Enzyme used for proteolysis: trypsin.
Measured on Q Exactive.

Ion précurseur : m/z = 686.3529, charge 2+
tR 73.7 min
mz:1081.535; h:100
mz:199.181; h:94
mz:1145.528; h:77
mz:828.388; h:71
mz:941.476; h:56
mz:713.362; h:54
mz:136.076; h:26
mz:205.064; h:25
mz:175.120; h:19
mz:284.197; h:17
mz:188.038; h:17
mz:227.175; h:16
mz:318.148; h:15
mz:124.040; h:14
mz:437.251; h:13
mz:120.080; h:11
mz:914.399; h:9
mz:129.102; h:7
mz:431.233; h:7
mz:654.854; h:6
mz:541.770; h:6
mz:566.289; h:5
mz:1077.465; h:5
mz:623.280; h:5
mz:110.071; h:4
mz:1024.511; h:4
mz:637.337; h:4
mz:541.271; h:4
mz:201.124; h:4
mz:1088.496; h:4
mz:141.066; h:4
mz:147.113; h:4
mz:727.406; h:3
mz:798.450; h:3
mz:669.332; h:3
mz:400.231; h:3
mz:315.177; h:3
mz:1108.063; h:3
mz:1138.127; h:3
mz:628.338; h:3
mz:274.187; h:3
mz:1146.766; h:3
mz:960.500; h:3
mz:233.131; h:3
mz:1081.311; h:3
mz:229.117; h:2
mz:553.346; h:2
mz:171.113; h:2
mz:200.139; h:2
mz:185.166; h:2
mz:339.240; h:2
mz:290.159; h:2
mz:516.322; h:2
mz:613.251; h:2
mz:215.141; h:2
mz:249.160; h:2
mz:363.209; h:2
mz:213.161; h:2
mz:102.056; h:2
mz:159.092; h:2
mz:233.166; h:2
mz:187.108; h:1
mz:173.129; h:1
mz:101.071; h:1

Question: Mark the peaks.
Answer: {"175.120": "y1 +R", "274.187": "y2 +V", "437.251": "y3 +Y", "566.289": "y4 +E", "713.362": "y5 +F", "828.388": "y6 +D", "941.476": "y7 +I", "1145.528": "y9 +GM(+15.99)", "227.175": "b2 +LI", "284.197": "b3 +G", "431.233": "b4 +M(+15.99)", "1024.511": "y8-CH4SO", "1081.535": "y9-CH4SO", "199.181": "a2", "171.113": "int. IG", "201.124": "int. ID-CO", "205.064": "int. GM(+15.99)", "229.117": "int. ID", "318.148": "int. IGM(+15.99)", "102.056": "Imm-E", "120.080": "Imm-F", "136.076": "Imm-Y"}

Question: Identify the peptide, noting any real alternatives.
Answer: LIGM(+15.99)IDFEYVR (99%)

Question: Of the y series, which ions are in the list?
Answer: y1, y2, y3, y4, y5, y6, y7 and y9.